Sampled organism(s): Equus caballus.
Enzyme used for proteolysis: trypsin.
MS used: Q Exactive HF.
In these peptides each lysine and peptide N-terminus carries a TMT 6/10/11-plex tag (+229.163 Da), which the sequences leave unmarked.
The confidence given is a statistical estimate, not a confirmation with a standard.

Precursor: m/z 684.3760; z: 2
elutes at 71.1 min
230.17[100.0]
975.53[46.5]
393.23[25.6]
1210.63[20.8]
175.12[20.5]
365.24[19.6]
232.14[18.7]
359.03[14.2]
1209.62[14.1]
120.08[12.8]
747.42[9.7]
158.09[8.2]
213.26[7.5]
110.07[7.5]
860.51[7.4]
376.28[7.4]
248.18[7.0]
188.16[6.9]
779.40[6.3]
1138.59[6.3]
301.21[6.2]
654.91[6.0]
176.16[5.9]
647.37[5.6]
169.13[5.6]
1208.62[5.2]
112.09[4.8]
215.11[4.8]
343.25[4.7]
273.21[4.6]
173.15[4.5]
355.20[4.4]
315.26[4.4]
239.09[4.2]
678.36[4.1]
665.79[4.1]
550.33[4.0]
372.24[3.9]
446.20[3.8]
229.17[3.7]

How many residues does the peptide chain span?
Residues: 10.

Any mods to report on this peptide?
Nope.

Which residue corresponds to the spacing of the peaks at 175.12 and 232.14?
The spacing comes out at 57.02. That corresponds to glycine (G), residue mass 57.02.

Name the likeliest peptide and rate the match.
YPVTGLFEGR
Reliability: high, 99%

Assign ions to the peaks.
112.09  Imm-R-NH3
120.08  Imm-F
158.09  y1-NH3
175.12  y1
215.11  y2-NH3
230.17  cleaved tag
232.14  y2
355.20  internal PVTG
365.24  a1
393.23  b1
678.36  y6
747.42  b5
779.40  y7
860.51  b6
975.53  y9

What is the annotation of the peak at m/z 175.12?
The peak at m/z 175.12 is y1: the last residue (R), charge 1+.